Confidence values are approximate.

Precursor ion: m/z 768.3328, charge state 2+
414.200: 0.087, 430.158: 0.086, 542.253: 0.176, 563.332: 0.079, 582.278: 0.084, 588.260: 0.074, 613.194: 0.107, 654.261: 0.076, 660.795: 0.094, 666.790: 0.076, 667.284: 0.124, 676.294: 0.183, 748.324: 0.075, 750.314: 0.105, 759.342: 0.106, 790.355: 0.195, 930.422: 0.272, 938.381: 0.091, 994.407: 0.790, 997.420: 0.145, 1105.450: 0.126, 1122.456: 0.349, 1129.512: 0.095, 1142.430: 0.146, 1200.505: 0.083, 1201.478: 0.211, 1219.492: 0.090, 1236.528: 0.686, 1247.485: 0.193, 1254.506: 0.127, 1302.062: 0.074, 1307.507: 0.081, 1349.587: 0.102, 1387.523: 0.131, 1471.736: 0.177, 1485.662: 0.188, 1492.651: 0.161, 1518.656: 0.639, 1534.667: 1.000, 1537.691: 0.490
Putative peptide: DAINQGM[Oxidation]DEELER - probable, 90%
Formula: C60H98N18O27S
Monoisotopic mass: 1534.6570 Da
Precursor mass error: -3.8 ppm
Cleavages seen: 5 of 12
Stretches of unproven order: D1-A2, G6-M7, D8-R13
Fragment assignments: 790.355 [y6]; 994.407 [y8]; 1122.456 [y9]; 1236.528 [y10]; 1349.587 [y11]; 414.200 [b4]; 542.253 [b5]; 1105.450 [y9-17]; 1219.492 [y10-17]; 666.790 [y11-17^2]; 759.342 [prec-18^2]

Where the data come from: Species: Homo sapiens. Experimental condition: material: esophageal biopsy. The enzyme used for digestion was trypsin. Instrument = timsTOF Pro 2.